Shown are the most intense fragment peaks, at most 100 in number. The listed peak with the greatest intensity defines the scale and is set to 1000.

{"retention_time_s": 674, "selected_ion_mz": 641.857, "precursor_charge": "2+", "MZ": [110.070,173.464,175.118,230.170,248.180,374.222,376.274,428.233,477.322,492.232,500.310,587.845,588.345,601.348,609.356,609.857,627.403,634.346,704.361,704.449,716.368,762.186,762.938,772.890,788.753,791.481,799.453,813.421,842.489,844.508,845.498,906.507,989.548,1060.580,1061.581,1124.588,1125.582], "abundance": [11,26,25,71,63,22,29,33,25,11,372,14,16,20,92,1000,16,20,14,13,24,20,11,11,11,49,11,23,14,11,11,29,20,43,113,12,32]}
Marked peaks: y1+ +K[+229.1629] at 376.27, y2+ +T at 477.32, y4+ +NL at 704.45, y5+ +S at 791.48, y6+ +D at 906.51, b2+ +[+229.1629]-M[+15.9949]D at 492.23, b2-CH4SO+ at 428.23, precursor-CH4SO++ at 609.86, intact tag at 230.17
Best candidate: [+229.1629]-M[+15.9949]DSNLTK[+229.1629] (confidence 0.90)
Chemical formula: C48[13C]8H97N11[15N]2O18S; Matched intensity: 54%; Cleavages seen: 5 of 6; Protein match: Methyltransferase-like protein (CTHT_0058360, G0SCT5); Precursor neutral mass: 1281.699 Da; Residues the ladder does not order: N4-L5

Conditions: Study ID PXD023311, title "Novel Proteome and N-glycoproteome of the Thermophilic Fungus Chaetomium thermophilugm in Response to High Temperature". organism=Thermochaetoides thermophila. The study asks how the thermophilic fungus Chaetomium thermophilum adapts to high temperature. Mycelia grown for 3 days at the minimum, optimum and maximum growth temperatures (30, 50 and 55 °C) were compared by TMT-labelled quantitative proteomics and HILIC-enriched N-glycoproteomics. Sample conditions: strain: CGMCC 3.17990; material: mycelium; medium: CCM medium; time: 3 days growth; temperature: 30, 50 and 55 °C mixed in one TMT set; fraction: 4. The digesting enzyme was trypsin. MS/MS on Q Exactive Plus, fragmentation by HCD.